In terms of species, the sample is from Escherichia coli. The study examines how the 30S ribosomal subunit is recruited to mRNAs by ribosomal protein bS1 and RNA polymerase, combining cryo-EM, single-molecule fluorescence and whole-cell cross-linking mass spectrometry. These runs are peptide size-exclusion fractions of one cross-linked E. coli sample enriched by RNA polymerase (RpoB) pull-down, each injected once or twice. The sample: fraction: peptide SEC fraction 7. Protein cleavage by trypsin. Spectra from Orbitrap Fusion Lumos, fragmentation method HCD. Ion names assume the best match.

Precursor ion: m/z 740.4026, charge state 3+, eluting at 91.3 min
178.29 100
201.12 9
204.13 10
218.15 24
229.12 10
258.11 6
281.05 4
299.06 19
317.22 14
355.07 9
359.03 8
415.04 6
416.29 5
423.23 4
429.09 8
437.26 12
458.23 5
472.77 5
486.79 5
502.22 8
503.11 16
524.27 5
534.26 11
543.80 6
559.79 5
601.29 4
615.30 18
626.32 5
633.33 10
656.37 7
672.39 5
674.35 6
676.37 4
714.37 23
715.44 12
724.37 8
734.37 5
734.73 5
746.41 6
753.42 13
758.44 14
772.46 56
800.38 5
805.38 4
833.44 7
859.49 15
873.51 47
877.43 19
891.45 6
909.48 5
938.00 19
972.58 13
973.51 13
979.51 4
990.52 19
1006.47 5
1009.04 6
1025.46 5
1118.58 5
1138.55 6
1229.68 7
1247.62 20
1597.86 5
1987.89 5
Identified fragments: no assignments
Top hit: no confident match